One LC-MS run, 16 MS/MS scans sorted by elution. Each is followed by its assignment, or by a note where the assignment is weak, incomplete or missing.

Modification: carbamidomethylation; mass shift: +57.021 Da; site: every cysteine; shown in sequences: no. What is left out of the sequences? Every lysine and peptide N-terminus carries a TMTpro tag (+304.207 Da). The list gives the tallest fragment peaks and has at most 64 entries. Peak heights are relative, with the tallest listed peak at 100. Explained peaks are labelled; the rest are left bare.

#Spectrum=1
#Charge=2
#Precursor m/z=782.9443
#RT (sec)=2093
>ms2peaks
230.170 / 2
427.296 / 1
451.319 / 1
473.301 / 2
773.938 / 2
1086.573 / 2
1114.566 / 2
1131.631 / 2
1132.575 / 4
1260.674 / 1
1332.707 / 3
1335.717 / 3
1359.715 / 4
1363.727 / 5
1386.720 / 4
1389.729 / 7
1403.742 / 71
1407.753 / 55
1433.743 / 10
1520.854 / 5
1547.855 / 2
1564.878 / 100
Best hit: no peptide assigned

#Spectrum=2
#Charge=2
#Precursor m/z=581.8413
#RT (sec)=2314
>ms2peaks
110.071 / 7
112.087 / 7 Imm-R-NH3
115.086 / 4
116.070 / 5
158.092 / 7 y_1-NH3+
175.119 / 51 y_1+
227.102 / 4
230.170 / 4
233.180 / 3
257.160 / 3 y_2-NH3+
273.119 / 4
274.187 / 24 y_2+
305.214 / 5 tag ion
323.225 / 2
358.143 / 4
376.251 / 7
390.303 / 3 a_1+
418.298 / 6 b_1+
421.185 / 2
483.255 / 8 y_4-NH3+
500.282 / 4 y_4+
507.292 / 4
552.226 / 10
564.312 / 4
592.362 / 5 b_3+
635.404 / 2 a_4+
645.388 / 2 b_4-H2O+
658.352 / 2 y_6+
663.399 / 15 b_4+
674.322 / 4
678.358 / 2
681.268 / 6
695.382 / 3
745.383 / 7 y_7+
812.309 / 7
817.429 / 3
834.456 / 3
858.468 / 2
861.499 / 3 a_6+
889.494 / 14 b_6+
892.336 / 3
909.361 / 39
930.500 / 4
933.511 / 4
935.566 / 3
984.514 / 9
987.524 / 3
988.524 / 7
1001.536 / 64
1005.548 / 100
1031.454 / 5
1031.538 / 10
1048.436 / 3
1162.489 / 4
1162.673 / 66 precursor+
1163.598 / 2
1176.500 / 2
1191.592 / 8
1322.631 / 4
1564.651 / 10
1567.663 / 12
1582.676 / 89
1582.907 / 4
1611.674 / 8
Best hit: LSSAPEVR
Estimated confidence: 99%

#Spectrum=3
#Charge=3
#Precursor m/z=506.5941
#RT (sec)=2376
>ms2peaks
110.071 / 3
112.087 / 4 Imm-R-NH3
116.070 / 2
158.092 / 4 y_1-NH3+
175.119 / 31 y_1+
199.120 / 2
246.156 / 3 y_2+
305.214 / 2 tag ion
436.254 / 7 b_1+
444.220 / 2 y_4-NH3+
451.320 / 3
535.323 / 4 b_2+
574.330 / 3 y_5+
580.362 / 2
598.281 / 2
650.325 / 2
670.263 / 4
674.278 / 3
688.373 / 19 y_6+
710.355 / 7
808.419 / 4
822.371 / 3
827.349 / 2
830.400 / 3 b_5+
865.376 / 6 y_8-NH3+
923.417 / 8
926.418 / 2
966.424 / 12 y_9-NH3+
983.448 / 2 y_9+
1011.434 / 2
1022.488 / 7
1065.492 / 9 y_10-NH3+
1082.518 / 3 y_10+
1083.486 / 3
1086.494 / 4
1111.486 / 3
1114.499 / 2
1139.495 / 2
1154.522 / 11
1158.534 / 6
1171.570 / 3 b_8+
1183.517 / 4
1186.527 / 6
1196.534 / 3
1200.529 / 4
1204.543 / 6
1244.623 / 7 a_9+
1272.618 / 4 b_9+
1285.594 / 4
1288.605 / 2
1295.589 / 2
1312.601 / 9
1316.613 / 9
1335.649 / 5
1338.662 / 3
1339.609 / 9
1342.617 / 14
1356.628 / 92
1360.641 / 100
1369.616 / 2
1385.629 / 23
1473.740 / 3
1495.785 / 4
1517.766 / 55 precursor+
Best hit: MVTGDNINTAR plus a sodium ion in place of a proton (+21.982 Da), site not determined
Estimated confidence: 90%

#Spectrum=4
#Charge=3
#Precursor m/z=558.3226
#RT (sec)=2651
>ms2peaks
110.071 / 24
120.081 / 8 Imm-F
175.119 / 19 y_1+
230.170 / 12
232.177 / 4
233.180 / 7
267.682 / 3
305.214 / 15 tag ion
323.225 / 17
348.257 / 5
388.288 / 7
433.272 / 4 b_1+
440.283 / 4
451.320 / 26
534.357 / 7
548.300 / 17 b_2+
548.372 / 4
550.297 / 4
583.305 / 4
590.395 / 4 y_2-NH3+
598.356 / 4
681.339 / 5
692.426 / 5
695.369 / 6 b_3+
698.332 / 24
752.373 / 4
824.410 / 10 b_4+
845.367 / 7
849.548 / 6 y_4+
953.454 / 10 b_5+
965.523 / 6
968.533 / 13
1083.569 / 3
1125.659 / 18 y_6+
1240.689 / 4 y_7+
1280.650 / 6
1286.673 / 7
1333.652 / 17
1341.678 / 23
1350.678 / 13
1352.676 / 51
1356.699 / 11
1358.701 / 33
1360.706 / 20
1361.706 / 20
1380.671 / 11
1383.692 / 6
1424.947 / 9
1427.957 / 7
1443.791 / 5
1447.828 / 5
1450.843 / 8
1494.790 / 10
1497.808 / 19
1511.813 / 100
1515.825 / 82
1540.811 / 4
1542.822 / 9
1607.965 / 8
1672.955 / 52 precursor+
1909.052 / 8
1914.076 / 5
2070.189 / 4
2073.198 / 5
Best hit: QDFEELKR
Estimated confidence: 90%

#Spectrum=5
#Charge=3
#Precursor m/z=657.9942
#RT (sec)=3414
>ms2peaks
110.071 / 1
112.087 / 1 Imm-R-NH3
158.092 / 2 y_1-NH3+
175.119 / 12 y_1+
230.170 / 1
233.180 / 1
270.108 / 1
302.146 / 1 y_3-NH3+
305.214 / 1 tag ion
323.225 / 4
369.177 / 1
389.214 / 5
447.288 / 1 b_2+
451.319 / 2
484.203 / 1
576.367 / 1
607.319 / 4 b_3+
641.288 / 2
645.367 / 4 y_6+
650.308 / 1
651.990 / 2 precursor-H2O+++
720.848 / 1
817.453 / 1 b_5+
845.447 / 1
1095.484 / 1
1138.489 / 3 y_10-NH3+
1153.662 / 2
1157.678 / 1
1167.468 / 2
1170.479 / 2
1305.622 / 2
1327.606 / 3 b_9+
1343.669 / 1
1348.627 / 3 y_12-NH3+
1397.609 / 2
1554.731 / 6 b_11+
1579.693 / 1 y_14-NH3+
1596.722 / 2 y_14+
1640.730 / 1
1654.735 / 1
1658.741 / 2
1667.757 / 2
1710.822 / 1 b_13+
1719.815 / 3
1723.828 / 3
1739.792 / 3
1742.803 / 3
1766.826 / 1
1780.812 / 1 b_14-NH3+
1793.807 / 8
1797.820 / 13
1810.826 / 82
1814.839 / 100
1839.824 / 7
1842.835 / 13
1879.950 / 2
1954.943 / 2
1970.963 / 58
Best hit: AACPLCQAELNVGSR with a sodium ion in place of a proton (+21.982 Da); the site is not settled
Estimated confidence: 75%
Other possibilities: something unlisted (confidence 25%)

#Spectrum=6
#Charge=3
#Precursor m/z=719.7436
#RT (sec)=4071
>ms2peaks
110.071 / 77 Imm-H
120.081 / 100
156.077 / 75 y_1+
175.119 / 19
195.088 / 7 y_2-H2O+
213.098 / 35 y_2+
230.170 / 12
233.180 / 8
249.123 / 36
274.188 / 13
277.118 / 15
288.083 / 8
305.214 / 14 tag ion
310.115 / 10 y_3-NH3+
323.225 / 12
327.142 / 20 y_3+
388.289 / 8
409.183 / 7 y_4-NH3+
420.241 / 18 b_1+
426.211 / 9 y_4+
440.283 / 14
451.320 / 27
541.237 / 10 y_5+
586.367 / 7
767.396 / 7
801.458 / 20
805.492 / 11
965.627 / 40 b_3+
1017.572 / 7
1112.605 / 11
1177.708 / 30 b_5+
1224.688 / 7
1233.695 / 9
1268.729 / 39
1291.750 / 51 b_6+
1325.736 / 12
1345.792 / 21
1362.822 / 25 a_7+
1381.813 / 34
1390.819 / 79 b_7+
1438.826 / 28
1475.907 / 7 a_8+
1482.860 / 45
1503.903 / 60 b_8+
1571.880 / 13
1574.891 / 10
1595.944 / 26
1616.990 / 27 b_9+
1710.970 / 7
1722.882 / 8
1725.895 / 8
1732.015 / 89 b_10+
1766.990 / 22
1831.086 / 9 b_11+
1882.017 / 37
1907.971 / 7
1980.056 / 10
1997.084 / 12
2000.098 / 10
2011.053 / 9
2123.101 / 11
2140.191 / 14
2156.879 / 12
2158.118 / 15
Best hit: DIKPDNVLLDVNGH
Estimated confidence: 99%

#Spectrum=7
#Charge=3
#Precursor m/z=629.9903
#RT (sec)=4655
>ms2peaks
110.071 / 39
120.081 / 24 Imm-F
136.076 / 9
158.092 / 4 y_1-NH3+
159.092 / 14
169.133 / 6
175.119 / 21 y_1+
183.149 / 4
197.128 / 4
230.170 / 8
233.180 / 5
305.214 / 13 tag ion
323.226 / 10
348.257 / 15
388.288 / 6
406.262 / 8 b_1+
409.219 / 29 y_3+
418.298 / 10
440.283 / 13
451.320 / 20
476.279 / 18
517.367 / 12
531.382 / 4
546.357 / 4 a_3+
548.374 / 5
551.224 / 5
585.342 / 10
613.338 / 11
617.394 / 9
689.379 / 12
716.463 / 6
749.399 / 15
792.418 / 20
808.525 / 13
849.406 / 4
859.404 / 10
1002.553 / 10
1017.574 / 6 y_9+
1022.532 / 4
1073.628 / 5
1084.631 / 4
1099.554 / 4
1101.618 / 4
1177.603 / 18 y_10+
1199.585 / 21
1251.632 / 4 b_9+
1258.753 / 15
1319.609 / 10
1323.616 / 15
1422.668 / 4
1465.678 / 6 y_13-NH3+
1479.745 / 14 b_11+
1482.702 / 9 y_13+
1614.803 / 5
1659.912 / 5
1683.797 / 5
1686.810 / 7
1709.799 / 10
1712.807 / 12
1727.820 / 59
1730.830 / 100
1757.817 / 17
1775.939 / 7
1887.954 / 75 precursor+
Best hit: TPADCPVIAIDSFR + a sodium ion in place of a proton (+21.982 Da) (site open)
Estimated confidence: 40%
Other possibilities: something unlisted (confidence 60%)

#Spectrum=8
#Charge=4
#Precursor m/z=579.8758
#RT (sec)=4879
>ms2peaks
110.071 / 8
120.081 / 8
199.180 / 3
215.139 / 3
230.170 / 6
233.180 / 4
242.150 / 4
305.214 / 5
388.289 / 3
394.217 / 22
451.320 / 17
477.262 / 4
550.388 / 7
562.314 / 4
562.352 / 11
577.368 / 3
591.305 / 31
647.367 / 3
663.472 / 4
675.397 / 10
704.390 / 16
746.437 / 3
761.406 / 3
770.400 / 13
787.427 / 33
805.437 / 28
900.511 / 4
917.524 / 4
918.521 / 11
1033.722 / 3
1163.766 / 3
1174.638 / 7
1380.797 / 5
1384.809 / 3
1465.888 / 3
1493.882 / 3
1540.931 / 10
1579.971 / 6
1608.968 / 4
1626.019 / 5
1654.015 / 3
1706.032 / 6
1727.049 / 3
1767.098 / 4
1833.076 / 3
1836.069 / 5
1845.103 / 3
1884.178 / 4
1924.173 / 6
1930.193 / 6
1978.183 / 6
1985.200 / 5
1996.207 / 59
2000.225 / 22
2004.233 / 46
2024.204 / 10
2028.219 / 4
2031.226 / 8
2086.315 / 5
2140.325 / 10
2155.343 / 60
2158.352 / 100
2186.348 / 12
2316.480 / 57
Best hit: none found

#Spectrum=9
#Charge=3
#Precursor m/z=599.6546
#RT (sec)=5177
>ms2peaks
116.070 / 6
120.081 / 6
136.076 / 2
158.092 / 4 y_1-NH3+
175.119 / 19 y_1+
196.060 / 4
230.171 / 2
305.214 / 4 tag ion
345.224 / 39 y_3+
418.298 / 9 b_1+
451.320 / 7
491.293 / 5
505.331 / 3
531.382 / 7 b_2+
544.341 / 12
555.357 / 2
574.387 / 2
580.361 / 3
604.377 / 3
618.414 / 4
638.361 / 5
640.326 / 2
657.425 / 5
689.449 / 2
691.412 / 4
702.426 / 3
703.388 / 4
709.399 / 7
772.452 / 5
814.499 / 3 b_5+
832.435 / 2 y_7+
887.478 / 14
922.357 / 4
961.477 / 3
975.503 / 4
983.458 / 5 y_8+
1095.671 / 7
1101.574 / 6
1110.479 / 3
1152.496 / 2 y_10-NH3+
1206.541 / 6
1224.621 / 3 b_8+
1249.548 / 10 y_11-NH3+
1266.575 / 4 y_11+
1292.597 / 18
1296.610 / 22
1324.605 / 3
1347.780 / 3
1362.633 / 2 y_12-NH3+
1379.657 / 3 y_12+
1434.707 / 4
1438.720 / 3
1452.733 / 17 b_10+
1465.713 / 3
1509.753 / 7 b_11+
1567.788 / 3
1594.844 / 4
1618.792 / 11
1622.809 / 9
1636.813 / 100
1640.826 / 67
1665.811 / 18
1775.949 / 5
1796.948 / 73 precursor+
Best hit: LLPGEECVLDGLR with a sodium ion in place of a proton (+21.982 Da) (unlocalised)
Estimated confidence: 90%

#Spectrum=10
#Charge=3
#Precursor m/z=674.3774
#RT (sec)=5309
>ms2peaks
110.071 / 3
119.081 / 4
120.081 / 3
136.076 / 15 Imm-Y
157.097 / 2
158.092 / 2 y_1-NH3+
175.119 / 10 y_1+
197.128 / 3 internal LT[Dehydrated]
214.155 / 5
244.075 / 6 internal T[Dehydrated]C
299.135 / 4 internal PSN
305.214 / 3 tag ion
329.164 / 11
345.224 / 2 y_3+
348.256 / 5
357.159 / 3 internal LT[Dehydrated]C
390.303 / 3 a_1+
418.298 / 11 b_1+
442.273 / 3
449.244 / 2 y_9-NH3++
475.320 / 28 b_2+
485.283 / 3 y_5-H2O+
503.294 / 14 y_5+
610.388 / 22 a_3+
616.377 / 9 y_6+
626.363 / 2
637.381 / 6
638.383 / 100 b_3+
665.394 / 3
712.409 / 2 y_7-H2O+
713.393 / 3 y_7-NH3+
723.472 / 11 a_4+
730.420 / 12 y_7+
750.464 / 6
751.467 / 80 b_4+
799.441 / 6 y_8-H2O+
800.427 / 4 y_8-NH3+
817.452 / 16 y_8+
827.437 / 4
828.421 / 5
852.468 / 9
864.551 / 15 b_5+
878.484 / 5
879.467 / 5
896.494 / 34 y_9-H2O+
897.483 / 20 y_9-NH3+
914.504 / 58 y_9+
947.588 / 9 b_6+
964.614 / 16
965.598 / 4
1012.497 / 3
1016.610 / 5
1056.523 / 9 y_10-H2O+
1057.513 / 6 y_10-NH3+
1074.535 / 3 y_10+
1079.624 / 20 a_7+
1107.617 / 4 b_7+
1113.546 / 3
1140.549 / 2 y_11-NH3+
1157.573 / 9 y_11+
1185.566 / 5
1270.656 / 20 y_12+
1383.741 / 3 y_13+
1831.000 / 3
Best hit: LGYILT[Dehydrated]CPSNLGTGLR
Estimated confidence: 80%
Other possibilities: something unlisted (confidence 20%)

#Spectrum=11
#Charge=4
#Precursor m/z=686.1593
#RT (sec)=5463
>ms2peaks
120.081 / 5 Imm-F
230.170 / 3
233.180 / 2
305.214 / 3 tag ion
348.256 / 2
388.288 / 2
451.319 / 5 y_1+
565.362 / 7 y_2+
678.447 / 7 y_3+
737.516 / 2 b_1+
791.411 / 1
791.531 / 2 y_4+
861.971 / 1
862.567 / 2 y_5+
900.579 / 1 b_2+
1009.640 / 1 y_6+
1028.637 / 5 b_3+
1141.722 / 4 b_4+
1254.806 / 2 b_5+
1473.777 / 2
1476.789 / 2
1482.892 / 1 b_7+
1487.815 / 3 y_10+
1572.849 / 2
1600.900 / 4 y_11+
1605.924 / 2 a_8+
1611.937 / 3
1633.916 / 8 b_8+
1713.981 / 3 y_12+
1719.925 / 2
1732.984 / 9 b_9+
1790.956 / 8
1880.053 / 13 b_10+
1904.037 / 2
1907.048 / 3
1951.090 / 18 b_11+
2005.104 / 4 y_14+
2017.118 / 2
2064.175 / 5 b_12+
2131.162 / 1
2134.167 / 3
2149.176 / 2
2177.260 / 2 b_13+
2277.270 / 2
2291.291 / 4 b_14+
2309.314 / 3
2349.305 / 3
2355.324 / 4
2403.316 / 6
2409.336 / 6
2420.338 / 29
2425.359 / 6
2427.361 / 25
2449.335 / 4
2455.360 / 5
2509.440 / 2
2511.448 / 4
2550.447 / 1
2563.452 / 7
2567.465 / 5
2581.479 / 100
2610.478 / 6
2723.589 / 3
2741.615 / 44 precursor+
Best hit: KYQILNNEVFAILNK with a sodium ion in place of a proton (+21.982 Da); the site is not settled
Estimated confidence: 90%

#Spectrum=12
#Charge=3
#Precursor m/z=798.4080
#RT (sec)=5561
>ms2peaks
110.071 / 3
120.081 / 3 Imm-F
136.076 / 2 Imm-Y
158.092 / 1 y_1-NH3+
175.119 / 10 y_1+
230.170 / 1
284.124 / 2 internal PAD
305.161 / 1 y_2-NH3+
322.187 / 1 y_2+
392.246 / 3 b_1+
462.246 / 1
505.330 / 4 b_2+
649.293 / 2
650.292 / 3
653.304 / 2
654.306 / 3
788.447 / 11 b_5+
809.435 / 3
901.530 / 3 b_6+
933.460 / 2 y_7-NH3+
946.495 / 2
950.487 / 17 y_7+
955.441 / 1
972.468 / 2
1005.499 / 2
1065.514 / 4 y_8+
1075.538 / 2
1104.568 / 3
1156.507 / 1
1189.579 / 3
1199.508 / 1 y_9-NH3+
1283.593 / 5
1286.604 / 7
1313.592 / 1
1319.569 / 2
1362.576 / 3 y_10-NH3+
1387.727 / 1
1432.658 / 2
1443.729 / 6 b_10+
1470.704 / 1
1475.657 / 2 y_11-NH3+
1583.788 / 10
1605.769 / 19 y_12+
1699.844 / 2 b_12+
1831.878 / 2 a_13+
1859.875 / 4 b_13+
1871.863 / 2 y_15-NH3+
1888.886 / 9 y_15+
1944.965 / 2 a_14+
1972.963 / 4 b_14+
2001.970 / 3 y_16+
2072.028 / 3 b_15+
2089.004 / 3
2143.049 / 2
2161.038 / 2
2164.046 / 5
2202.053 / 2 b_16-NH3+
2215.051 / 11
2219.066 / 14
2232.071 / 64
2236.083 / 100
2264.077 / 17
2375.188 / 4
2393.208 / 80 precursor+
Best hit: SLPADILYEDQQCLVFR, carrying a sodium ion in place of a proton (+21.982 Da) at an undetermined site
Estimated confidence: 90%

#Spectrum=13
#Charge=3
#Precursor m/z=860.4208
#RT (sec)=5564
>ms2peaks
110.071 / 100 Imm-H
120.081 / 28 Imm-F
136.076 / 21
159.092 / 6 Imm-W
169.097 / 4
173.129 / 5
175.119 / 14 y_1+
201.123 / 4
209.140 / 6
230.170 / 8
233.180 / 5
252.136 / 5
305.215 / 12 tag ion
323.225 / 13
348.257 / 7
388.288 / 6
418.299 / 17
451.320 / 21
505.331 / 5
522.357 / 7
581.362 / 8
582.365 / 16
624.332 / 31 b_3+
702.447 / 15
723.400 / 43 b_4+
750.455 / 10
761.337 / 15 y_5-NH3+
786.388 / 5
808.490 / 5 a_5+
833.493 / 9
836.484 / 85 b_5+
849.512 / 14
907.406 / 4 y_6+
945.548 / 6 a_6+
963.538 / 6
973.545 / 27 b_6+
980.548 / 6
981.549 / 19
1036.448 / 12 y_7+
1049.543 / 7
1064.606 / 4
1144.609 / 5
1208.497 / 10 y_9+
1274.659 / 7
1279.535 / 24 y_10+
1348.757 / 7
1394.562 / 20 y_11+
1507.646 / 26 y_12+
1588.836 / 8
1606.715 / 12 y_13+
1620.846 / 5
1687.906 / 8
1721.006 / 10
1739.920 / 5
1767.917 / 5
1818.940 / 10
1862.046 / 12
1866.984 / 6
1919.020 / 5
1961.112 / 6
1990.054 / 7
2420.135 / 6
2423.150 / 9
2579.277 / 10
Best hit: FGDVLHVIDAGDEEW[Dioxidation]WQAR
Estimated confidence: 45%
Other possibilities: FGDVLHVIDAGDEEWW[Dioxidation]QAR (confidence 45%)

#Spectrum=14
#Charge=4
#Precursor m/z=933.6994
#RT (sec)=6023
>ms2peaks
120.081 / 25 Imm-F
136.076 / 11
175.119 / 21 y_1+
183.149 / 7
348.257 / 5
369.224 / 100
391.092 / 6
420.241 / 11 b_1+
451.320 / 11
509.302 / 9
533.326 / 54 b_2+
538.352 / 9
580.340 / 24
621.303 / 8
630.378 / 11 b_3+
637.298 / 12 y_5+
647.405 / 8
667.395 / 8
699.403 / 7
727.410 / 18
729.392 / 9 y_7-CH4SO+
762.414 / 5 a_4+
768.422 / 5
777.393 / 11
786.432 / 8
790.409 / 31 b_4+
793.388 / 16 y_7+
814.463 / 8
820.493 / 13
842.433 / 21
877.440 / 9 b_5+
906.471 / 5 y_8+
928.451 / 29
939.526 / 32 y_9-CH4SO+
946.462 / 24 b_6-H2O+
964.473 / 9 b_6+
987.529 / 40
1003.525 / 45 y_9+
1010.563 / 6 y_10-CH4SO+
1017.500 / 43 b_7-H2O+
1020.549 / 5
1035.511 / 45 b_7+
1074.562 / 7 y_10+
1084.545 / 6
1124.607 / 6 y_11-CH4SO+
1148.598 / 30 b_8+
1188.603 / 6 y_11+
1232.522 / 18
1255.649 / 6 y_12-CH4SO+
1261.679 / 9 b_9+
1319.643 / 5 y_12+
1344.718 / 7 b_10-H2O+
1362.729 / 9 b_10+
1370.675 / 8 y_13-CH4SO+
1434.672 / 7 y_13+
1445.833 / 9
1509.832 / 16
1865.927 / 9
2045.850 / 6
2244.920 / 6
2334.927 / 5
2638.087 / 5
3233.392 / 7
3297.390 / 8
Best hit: DIPCSSALLTIDDNFCGLDMNAPLGVSEM[Oxidation]VR selected as M+1
Estimated confidence: 98%

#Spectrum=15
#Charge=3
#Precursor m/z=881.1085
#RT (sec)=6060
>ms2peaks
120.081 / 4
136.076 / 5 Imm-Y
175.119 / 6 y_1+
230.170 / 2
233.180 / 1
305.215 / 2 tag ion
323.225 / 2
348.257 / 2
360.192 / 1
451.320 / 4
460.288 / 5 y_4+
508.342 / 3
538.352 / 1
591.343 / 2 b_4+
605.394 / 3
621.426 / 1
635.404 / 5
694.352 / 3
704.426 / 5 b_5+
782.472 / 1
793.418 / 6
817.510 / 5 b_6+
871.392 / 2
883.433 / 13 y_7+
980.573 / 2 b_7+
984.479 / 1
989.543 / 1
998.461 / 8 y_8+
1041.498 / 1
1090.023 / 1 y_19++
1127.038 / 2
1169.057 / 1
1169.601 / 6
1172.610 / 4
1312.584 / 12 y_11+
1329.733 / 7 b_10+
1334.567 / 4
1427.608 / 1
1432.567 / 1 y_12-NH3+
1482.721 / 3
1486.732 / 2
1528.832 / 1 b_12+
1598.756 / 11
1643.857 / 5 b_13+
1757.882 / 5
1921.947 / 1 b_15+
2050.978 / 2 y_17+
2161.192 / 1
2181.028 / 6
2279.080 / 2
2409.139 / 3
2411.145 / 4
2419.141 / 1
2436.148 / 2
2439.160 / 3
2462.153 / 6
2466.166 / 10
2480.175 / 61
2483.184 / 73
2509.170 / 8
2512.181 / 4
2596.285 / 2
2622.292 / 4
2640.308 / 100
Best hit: GTGALIYVIDAQDDYMEALTR plus a sodium ion in place of a proton (+21.982 Da), site not determined
Estimated confidence: 90%

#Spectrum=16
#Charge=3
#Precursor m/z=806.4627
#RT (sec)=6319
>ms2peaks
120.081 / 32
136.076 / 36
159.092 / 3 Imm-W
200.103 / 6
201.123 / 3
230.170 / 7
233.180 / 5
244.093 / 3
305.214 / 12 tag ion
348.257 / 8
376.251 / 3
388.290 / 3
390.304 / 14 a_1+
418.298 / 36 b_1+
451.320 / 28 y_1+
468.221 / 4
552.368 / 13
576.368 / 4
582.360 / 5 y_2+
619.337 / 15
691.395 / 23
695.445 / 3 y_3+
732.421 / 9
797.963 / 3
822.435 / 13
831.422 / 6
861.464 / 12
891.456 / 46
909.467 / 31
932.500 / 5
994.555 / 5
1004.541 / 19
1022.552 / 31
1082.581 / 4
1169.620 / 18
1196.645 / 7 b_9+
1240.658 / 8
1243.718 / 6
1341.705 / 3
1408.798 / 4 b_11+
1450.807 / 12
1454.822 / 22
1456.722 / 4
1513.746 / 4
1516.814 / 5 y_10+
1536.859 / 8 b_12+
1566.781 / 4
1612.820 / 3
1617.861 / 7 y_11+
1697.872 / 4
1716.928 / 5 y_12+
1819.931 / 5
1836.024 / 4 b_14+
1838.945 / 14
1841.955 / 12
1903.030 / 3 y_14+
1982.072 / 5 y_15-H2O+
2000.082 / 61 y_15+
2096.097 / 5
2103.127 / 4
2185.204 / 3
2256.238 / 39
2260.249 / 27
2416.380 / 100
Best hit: IPSVVTGTDIVQWLMK with a sodium ion in place of a proton (+21.982 Da); the site is not settled
Estimated confidence: 90%

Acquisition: The sample is from Rattus norvegicus. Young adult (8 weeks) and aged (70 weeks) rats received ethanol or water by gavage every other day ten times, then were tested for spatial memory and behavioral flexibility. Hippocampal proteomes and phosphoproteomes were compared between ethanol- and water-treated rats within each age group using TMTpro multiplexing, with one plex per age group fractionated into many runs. The sample: material: hippocampus; time: aged (70 weeks old at start); tmt mix: ethanol gavage and water gavage rats; fraction: 23. Protease for the digest: trypsin. Data acquired on Q Exactive HF.